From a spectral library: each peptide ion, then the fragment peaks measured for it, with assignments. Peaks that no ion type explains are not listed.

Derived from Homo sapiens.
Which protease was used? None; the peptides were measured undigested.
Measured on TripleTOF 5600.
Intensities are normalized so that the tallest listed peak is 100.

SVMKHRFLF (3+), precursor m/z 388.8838
110.074 2 imm H
159.112 18 a2
166.083 3 y1
187.109 4 b2
383.216 2 parent-NH3+++
424.240 5 y6++
539.315 7 y8++
553.309 2 int(MKHR)
554.326 4 int(HRFL)
565.285 4 b5-H2O
569.345 6 int(KHRF)
582.357 2 y4
719.406 26 y5
739.415 2 b6
847.504 8 y6
858.495 2 a7
886.478 7 b7
978.521 44 y7
981.530 3 b8-H2O
999.578 10 b8
1164.649 100 parent
Reliability: 99%

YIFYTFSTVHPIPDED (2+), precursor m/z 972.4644
110.074 23 imm H
120.082 41 imm F
136.074 78 imm Y
249.159 100 a2
277.150 47 b2
424.231 28 b3
475.163 34 y4
685.311 17 y6
804.351 12 y7-H2O
822.373 17 y7
1109.535 12 y10
1256.561 14 y11
1357.619 12 y12
1943.902 32 parent
Reliability: 99%

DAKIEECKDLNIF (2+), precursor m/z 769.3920
120.079 33 imm F
297.162 46 b3-H2O
315.167 48 b3
428.255 43 b4
557.294 72 b5
573.290 67 b10++
668.342 45 b6-H2O
917.446 35 b8
1110.522 54 y9
1145.550 52 b10
1223.591 37 y10
1242.562 37 b11-NH3
1259.583 100 b11
Reliability: 99%